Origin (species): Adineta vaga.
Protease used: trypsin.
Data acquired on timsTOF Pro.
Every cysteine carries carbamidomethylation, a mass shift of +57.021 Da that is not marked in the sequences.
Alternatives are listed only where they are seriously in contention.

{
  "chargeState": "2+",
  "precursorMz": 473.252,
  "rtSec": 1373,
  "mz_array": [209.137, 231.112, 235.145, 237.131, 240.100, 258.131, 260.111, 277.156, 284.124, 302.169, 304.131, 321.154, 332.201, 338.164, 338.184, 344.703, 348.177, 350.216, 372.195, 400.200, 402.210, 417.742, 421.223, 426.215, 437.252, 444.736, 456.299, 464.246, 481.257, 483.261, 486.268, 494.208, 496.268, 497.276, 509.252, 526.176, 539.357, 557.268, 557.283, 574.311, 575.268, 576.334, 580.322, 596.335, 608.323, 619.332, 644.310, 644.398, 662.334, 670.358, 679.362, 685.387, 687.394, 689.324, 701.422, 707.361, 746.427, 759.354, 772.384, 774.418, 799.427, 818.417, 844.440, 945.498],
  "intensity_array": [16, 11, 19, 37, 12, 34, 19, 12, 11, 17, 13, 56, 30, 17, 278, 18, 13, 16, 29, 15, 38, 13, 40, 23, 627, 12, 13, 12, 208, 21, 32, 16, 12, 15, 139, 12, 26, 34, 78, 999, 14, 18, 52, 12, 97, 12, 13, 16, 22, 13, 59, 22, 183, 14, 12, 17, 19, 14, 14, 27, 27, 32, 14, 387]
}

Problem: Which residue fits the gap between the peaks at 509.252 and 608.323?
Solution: The gap equals 99.071 and corresponds to valine (V), which has a residue mass of 99.068.

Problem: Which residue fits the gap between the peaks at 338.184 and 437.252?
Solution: The match is valine (V): gap 99.068, residue mass 99.068.

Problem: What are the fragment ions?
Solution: 338.184 y2 +YR | 437.252 y3 +V | 574.311 y4 +H | 687.394 y5 +L | 417.742 y6++ +F | 372.195 b3 +(-17.03)-QFL | 509.252 b4 +H | 608.323 b5 +V | 321.154 y2-NH3 | 557.283 y4-NH3 | 670.358 y5-NH3 | 231.112 a2 | 481.257 a4 | 580.322 a5 | 464.246 parent-H2O++ | 945.498 parent | 400.200 int(HVY)

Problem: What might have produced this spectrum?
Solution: (-17.03)-QFLHVYR 0.99

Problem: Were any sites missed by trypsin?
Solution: No site was missed.

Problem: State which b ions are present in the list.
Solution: b3, b4 and b5.